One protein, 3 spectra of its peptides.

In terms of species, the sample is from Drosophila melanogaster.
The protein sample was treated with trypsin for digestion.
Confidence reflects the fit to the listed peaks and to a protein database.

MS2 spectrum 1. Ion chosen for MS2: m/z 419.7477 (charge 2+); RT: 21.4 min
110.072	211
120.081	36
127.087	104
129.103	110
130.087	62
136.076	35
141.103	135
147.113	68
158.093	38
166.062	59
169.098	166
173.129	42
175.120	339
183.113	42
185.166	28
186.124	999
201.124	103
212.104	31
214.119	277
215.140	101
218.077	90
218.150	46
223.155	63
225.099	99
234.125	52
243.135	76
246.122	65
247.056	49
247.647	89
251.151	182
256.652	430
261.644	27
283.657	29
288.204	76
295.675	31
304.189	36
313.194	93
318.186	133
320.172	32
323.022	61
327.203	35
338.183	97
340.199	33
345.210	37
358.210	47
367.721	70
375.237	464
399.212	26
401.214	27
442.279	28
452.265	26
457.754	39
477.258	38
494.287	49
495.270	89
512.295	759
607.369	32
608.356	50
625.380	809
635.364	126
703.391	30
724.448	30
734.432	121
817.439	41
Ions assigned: y(1) (175.120), y(2) (288.204), y(3) (375.237), y(4) (512.295), y(4)++ (256.652), y(5) (625.380), y(5)++ (313.194), y(6) (724.448), b(2) (214.119), b(3) (327.203), y(1)-NH3 (158.093), y(3)-NH3 (358.210), y(4)-H2O (494.287), y(4)-NH3 (495.270), y(4)-H2O++ (247.647), y(5)-H2O (607.369), y(5)-NH3 (608.356), y(5)-H2O++ (304.189), a(2) (186.124), internal-SL-CO (173.129), internal-SL-H2O (183.113), internal-SL (201.124), internal-LH-CO (223.155), internal-HS (225.099), internal-LH (251.151), internal-LHS-H2O (320.172), internal-LHS (338.183), imm. H (110.072)
Leading candidate: NVLHSLR - 99%

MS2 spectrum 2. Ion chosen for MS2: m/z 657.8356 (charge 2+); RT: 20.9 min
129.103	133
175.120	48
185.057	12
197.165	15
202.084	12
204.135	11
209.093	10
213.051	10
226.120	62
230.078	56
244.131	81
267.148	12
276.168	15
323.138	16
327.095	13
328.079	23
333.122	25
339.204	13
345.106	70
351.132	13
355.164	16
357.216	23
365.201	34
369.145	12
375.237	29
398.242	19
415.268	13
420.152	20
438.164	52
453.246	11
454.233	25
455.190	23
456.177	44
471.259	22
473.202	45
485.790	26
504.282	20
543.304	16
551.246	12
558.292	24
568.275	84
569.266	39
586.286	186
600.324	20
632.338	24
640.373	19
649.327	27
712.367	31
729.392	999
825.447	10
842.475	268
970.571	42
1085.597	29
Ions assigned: y(1) (175.120), y(2) (276.168), y(3) (375.237), y(4) (504.282), y(5) (632.338), y(6) (729.392), y(6)++ (365.201), y(7) (842.475), y(8) (970.571), y(8)++ (485.790), y(9) (1085.597), y(9)++ (543.304), y(10)++ (600.324), b(2) (230.078), b(3) (345.106), b(4) (473.202), b(5) (586.286), y(6)-NH3 (712.367), y(7)-NH3 (825.447), b(2)-NH3 (213.051), b(3)-H2O (327.095), b(3)-NH3 (328.079), b(4)-H2O (455.190), b(4)-NH3 (456.177), b(5)-H2O (568.275), a(2) (202.084), a(5) (558.292), p-NH3++ (649.327), internal-PQ (226.120), internal-DK (244.131), internal-LPQ (339.204), internal-PQE (355.164), internal-DKL (357.216), internal-PQEV (454.233), internal-NDKL (471.259)
Leading candidate: DNDKLPQEVTR - 99%

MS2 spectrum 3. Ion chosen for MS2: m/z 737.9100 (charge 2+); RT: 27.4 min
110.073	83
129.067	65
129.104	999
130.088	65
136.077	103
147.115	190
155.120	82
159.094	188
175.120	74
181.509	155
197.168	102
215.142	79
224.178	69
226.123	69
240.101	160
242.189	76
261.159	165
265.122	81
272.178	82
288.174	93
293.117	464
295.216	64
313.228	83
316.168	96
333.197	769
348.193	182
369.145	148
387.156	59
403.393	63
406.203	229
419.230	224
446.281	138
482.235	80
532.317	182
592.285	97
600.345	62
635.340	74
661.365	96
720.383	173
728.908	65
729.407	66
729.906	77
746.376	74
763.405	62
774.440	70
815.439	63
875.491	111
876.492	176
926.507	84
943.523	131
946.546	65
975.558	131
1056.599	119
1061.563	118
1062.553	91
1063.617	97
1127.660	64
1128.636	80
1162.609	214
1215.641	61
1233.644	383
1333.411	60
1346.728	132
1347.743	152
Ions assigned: y(1) (147.115), y(2) (261.159), y(3) (348.193), y(4) (419.230), y(5) (532.317), y(6) (661.365), y(7) (774.440), y(8) (875.491), y(9) (946.546), y(10) (1061.563), y(11) (1162.609), y(12) (1233.644), y(13) (1346.728), b(2) (242.189), b(3) (313.228), b(6) (600.345), b(9) (943.523), b(10) (1056.599), b(11) (1127.660), y(1)-H2O (129.104), y(1)-NH3 (130.088), y(12)-H2O (1215.641), b(2)-H2O (224.178), b(3)-H2O (295.216), b(9)-NH3 (926.507), p-H2O++ (728.908), p-NH3++ (729.407), p-NH3++ 13C (729.906), y(13) 13C (1347.743)
Leading candidate: KLATDATLELASNK - 99%

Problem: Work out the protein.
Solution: Ribosomal L1 domain-containing protein CG13096 (CG13096, Q9VLK2).

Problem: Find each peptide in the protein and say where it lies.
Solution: KLATDATLELASNK (33-46), NVLHSLR (421-427), DNDKLPQEVTR (431-441).

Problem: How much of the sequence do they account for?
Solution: Out of 681 residues, 32; that is 5%.